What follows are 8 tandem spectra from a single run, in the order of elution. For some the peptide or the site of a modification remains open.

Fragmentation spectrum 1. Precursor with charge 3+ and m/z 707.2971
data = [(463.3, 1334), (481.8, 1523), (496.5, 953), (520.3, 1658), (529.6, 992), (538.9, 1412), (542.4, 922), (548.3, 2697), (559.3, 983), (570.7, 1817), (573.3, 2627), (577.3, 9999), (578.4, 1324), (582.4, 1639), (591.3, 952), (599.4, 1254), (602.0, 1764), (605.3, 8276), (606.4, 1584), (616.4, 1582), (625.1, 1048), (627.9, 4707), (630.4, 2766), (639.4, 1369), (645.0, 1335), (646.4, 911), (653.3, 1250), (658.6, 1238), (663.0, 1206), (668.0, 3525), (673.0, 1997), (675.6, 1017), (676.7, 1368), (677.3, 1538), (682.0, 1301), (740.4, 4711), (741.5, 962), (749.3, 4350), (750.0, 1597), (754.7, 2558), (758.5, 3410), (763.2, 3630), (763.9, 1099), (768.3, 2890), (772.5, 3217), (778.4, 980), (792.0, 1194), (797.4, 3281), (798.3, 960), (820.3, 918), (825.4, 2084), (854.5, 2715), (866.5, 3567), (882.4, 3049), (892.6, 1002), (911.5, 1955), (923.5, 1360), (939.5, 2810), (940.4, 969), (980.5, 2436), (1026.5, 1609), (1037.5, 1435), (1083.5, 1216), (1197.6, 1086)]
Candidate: not identified

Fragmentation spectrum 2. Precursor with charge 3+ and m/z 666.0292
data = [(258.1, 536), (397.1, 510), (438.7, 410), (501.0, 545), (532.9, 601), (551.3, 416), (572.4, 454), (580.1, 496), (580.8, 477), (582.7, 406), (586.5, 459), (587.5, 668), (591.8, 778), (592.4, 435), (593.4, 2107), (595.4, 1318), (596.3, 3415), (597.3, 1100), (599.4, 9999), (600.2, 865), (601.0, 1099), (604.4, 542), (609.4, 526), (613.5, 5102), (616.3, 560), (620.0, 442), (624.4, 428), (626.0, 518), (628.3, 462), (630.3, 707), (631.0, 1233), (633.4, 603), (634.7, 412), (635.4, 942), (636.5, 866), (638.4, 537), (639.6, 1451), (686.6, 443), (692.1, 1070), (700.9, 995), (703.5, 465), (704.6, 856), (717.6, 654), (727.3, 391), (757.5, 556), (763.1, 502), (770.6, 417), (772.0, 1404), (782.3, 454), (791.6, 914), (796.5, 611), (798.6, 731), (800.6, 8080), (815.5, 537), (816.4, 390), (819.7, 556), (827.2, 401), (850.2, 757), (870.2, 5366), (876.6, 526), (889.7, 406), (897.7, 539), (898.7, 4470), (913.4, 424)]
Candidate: none found

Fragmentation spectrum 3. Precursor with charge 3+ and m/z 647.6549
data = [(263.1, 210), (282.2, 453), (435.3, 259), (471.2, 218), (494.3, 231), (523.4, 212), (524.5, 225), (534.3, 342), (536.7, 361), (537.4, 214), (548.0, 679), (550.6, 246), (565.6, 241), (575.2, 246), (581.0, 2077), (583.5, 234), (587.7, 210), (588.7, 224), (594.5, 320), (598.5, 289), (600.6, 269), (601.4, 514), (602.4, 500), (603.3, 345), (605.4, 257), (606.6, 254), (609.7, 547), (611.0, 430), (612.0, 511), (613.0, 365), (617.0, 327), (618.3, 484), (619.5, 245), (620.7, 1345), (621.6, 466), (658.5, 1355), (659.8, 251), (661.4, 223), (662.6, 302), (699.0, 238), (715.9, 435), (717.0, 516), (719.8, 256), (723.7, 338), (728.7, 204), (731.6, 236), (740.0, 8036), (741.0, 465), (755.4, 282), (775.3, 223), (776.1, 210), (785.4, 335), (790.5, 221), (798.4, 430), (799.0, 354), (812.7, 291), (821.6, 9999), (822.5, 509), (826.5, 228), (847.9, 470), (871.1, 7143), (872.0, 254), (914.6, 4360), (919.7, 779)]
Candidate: ISVYYNEAS(+27.99)SHKYVPR
Probability: 80%
Also possible: ISVYYNEASS(+27.99)HKYVPR (5%)
Assignments (top candidate): 821.6 = y(13)++, 740.0 = y(12)++, 871.1 = y(14)++, 914.6 = y(15)++, 581.0 = y(14)+++, 658.5 = y(11)++, 534.3 = y(4)

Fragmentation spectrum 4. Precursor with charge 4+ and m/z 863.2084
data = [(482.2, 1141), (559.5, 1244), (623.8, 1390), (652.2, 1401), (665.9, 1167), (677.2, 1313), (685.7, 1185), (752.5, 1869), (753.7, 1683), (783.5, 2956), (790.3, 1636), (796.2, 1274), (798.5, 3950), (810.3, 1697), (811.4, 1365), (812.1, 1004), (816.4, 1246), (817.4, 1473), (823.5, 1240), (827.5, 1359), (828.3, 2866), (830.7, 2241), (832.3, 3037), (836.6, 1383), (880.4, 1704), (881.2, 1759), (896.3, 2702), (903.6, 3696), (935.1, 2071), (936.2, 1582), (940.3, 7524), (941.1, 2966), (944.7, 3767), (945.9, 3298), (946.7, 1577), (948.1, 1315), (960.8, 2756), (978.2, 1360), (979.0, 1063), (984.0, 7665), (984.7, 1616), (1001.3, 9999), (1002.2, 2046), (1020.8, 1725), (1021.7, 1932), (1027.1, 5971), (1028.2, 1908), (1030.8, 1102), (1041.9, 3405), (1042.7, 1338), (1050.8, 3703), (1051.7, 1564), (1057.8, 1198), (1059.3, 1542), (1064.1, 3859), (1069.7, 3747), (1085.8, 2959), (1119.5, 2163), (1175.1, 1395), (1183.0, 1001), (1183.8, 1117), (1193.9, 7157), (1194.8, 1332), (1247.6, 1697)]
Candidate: ELQELQTIKQHVLQQQQEERQAQFALQR via the M+2 peak
Probability: 85%
Also possible: ELQELQTIKQHVLQ(+0.98)QQQEERQAQFALQR via the M+1 peak (5%)
Calculated mass: 3446.8019 Da
Assignments (top candidate): 1001.3 = y(16)++, 944.7 = y(15)++, 1050.8 = y(17)++, 903.6 = y(22)+++, 752.5 = y(12)++, 880.4 = y(14)++, 816.4 = y(7)-NH3 or y(13)++, 559.5 = y(9)++, 482.2 = b(4)-H2O

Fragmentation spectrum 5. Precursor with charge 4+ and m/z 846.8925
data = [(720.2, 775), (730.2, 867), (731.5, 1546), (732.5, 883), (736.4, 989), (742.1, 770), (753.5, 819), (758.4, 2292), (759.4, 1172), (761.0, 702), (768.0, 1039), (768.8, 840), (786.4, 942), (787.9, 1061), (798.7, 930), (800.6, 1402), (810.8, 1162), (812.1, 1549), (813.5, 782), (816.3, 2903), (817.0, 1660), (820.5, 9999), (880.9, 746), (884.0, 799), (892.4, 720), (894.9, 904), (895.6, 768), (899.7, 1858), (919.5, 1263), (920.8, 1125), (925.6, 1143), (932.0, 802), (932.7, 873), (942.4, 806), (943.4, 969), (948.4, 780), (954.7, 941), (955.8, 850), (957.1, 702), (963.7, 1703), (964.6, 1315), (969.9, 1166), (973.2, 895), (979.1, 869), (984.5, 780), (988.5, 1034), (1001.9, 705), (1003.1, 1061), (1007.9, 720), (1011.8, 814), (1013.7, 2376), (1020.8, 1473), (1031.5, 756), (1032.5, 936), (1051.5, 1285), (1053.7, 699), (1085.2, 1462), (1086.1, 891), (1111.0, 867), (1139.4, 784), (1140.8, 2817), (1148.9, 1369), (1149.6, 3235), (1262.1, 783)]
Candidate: no reliable match

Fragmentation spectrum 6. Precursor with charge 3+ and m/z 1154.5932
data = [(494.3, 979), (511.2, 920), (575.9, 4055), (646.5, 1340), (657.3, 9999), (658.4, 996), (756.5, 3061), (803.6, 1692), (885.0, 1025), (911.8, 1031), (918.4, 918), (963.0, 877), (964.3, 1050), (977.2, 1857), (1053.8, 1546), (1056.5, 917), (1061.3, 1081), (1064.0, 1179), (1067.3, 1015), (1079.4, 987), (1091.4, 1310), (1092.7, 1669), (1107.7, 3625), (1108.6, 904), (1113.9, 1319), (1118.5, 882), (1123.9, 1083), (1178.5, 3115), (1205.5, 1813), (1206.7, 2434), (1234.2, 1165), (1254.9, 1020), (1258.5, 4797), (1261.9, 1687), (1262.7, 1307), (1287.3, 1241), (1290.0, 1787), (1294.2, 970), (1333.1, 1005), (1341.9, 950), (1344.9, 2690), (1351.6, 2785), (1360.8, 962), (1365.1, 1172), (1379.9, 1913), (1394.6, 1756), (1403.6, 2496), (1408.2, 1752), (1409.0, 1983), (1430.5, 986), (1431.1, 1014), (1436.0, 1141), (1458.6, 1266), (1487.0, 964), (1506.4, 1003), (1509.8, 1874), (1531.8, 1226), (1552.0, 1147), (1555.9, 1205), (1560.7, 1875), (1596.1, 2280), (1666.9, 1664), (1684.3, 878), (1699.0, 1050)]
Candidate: (+57.02)-TIQFVDWC(+57.02)PTGFKVGINYQPPTVVPGGDLAK
Probability: 70%
Also possible: n/a
Assignments: 657.3 = y(7), 1258.5 = y(24)++, 575.9 = y(12)++, 1107.7 = b(8), 1178.5 = y(23)++, 756.5 = y(8), 1351.6 = y(25)++, 1403.6 = b(24)++, 1596.1 = y(29)++, 1409.0 = y(26)++, 1509.8 = b(12), 977.2 = y(19)++, 1205.5 = b(20)++, 1261.9 = y(13)-NH3, 1092.7 = b(18)++, 1053.8 = y(11), 646.5 = b(5), 1262.7 = y(13)-NH3 13C, 1458.6 = y(27)++, 1531.8 = y(28)++, 1555.9 = y(15), 658.4 = y(7) 13C, 1079.4 = y(21)++, 1108.6 = b(8) 13C

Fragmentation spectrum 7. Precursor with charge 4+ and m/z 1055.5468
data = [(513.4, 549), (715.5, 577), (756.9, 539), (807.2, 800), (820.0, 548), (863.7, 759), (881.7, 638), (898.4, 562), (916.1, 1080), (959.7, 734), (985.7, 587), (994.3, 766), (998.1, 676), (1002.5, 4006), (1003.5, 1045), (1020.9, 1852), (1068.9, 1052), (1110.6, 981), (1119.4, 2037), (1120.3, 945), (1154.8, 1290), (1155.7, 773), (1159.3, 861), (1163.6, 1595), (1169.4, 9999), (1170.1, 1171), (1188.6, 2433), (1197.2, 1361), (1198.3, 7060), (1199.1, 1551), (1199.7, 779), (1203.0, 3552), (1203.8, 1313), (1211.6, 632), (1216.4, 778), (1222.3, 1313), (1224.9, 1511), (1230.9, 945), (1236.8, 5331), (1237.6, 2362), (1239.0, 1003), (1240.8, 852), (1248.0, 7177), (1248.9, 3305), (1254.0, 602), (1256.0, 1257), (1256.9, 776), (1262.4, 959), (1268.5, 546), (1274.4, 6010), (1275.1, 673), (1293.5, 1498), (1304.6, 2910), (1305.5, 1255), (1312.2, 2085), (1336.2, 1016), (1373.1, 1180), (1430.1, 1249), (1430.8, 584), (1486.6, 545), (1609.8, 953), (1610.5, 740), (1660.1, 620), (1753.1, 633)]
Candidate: TLK(+57.02)LTTPTYGDLNHLVSATMSGVTTC(+57.02)LRFPGQLNADLR
Probability: 25%
Also possible: (+57.02)-TLKLTTPTYGDLNHLVSATMSGVTTC(+57.02)LRFPGQLNADLR (5%)
Assignments (top candidate): 1169.4 = y(32)+++, 1248.0 = y(23)++, 1198.3 = y(22)++, 1274.4 = y(35)+++, 1236.8 = y(34)+++, 1203.0 = y(33)+++, 1304.6 = y(24)++, 1119.4 = y(20)++, 1154.8 = y(21)++, 1430.1 = y(26)++, 1373.1 = y(25)++, 1068.9 = y(19)++, 1609.8 = b(29)-H2O++, 807.2 = b(14)++, 959.7 = y(17)++, 1753.1 = y(32)++, 715.5 = b(6), 513.4 = b(4), 1486.6 = y(27)++

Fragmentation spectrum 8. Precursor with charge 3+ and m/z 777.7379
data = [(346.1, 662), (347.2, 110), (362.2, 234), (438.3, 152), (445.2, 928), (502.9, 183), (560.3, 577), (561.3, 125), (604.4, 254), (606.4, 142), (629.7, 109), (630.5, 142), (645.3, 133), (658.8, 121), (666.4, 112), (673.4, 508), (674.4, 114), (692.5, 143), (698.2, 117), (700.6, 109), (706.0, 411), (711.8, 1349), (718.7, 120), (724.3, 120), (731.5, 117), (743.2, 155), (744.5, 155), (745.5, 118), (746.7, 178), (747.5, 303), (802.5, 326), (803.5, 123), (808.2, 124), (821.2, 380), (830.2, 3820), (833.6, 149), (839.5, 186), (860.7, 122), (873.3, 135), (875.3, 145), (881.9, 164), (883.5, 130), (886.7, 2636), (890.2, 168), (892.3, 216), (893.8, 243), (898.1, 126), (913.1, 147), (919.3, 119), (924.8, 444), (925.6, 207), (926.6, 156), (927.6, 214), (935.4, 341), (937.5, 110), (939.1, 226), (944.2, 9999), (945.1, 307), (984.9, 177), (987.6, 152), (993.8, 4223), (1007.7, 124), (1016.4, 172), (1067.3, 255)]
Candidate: (+27.99)-AVFVDLEPTVIDEIRNGPYR
Probability: 90%
Also possible: n/a
Calculated mass: 2330.1907 Da
Assignments: 944.2 = y(16)++, 993.8 = y(17)++, 830.2 = y(14)++, 886.7 = y(15)++, 711.8 = y(18)+++, 445.2 = b(4), 346.1 = b(3), 560.3 = b(5), 673.4 = b(6), 802.5 = b(7), 1067.3 = y(18)++, 561.3 = b(5) 13C, 803.5 = b(7) 13C, 674.4 = b(6) 13C

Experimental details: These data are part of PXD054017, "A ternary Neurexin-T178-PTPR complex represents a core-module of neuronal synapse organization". The study's record names Mus musculus and Rattus norvegicus. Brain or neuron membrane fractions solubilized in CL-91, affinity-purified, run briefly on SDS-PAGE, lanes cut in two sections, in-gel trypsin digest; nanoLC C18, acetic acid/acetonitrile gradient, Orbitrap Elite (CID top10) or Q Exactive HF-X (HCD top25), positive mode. The sample: material: brain membrane fraction; treatment: affinity purification with anti-RTN4R; method: Orbitrap Elite, CID top10. The enzyme used for digestion was trypsin. Fragment tolerance: 0.5 m/z.